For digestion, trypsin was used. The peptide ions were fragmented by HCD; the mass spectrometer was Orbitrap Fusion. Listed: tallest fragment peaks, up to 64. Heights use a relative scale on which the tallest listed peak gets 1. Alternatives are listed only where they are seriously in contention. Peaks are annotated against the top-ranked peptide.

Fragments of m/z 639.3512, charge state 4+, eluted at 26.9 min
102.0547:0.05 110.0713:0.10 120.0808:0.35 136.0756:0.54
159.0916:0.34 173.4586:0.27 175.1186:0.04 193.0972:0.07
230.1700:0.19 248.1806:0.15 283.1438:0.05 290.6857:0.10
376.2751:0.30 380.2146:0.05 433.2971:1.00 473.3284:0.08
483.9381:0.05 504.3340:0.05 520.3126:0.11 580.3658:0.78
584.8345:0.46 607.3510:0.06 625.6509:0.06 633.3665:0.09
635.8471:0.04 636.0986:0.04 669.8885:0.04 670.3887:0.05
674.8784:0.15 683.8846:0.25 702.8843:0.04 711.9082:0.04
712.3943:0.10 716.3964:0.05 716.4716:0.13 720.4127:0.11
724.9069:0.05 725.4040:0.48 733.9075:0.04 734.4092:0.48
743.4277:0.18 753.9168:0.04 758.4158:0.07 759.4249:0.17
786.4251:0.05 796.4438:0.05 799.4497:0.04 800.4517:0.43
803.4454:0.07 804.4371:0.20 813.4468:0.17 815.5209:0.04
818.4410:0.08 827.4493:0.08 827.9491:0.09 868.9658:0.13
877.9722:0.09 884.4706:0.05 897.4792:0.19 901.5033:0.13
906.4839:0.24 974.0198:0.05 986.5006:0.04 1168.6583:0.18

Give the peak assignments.
m/z 376.2751: y1 +K[TMT6plex]
m/z 433.2971: y2 +G
m/z 580.3658: y3 +F
m/z 290.6857: y3^2
m/z 743.4277: y4 +Y
m/z 800.4517: y5 +G
m/z 901.5033: y6 +T
m/z 716.4716: b2 +[TMT6plex]-EK[TMT6plex]
m/z 520.3126: b5^2 +PPE
m/z 1168.6583: b6 +E
m/z 584.8345: b6^2
m/z 633.3665: b7^2 +P
m/z 683.8846: b8^2 +T
m/z 734.4092: b9^2 +T
m/z 827.4493: b10^2 +W
m/z 877.9722: b11^2 +T
m/z 906.4839: b12^2 +G
m/z 884.4706: y6-NH3
m/z 674.8784: b8-H2O^2
m/z 725.4040: b9-H2O^2
m/z 818.4410: b10-H2O^2
m/z 868.9658: b11-H2O^2
m/z 897.4792: b12-H2O^2
m/z 102.0547: Imm-E
m/z 120.0808: Imm-F
m/z 136.0756: Imm-Y
m/z 159.0916: Imm-W
m/z 230.1700: tag ion
m/z 827.9491: b10^2 iso1

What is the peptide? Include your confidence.
[TMT6plex]-EK[TMT6plex]PPEEPTTWTGYFGK[TMT6plex], secure, 99%

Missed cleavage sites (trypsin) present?
Count: 0.

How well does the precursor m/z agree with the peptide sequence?
The expected m/z is 639.3504, making the error +1.3 ppm.